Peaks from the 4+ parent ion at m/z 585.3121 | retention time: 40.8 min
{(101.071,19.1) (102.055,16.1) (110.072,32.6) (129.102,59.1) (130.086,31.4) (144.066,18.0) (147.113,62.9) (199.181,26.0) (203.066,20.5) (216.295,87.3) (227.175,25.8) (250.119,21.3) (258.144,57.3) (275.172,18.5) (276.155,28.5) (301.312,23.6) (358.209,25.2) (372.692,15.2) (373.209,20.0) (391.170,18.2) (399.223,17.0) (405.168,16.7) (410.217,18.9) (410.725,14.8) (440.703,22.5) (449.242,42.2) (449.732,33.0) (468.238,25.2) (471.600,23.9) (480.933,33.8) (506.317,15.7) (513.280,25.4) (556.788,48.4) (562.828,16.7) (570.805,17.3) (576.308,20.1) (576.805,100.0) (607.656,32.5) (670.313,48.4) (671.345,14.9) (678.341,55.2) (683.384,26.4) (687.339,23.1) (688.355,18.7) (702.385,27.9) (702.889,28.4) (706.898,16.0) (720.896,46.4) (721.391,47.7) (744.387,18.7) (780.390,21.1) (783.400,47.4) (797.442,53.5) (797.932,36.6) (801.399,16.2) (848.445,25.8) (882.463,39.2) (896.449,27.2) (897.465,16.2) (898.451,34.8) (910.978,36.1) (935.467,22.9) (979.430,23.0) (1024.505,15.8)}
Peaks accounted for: 147.11 y1 +K, 276.16 y2 +E, 372.69 y6 2+, 801.40 y7 +G, 898.45 y8 +P, 449.73 y8 2+, 702.39 y12 2+, 513.28 b4, 683.38 b6 +VA, 410.73 b7 2+ +H, 935.47 b8 +N[+0.9840], 468.24 b8 2+, 410.22 b10 3+ +HR, 720.90 b12 2+ +LV, 480.93 b12 3+, 797.93 b14 2+ +PG, 910.98 b16 2+ +PE, 607.66 b16 3+, 129.10 y1-H2O, 130.09 y1-NH3, 258.14 y2-H2O, 506.32 internal HRLV, 101.07 imm. Q, 102.06 imm. E, 110.07 imm. H, 702.89 y12 2+ isotope
Peptide call: IQRDVAHN[+0.9840]HRLVPGPELEEK (confident, 98%)
Mods: deamidation on N8; Precursor error: +0.2 ppm; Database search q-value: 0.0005; Taxon: Mus musculus

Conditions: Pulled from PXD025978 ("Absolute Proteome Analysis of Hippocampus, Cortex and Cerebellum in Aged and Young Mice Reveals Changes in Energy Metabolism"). The biological material was derived from Mus musculus. The sample: strain: C57BL/10J; extract: SDS lysate, MED FASP LysC and trypsin digest. Cleavage enzyme: trypsin. Spectra were recorded on Q Exactive HF using HCD fragmentation.